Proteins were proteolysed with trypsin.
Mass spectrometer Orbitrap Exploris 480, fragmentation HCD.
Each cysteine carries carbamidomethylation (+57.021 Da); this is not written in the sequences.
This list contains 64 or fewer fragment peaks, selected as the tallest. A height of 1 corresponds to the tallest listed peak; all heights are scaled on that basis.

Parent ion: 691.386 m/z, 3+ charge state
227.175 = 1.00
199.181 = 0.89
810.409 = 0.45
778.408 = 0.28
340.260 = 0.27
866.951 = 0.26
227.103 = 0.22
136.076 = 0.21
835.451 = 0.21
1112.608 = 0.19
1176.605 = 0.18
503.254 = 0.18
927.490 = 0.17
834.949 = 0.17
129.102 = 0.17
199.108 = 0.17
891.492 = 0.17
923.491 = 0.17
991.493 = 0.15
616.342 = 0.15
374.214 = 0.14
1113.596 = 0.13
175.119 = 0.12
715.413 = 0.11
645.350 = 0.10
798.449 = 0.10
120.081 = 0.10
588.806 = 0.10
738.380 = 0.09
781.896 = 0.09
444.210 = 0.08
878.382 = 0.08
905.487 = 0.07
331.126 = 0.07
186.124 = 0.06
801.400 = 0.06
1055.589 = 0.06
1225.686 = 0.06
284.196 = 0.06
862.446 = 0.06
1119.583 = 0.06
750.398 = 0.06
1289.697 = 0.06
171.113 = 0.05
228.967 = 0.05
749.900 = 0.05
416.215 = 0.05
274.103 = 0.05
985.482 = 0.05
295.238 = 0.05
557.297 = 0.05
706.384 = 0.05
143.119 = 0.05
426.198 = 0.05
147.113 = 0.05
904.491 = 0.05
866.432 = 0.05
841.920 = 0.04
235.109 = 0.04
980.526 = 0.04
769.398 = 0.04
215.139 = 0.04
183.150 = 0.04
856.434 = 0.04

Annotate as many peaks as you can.
143.119 (internal-LG-CO) | 171.113 (internal-LG) | 175.119 (y1) | 186.124 (internal-GK) | 199.181 (a2) | 227.175 (b2) | 274.103 (internal-SGE) | 284.196 (internal-LLG) | 331.126 (internal-GSGE) | 340.260 (b3) | 374.214 (y3) | 503.254 (y4) | 588.806 (y10²⁺) | 616.342 (y5) | 645.350 (y11²⁺) | 706.384 (y13-CH4SO²⁺) | 715.413 (y6) | 738.380 (y13²⁺) | 749.900 (y14-CH4SO²⁺) | 750.398 (y14-CH4SO²⁺ M+1) | 778.408 (y15-CH4SO²⁺) | 781.896 (y14²⁺) | 798.449 (y7-CH4SO) | 801.400 (y15-H2O²⁺) | 810.409 (y15²⁺) | 834.949 (y16-CH4SO²⁺) | 835.451 (y16-CH4SO²⁺ M+1) | 862.446 (y7) | 866.951 (y16²⁺) | 891.492 (y17-CH4SO²⁺) | 923.491 (y17²⁺) | 927.490 (y8-CH4SO) | 991.493 (y8) | 1055.589 (y9-CH4SO) | 1112.608 (y10-CH4SO) | 1119.583 (y9) | 1176.605 (y10) | 1225.686 (y11-CH4SO) | 1289.697 (y11)

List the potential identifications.
ILLLGSGELGKEM(+15.99)VIEAQR (0.99)

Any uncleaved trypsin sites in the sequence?
1 left uncut: after K11.

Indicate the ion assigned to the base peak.
Peak at m/z 227.175, assigned b2: the first 2 residues (IL), charge 1+.

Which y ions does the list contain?
y1, y3, y4, y5, y6, y7, y8, y9, y10, y11, y13, y14, y15, y16 and y17.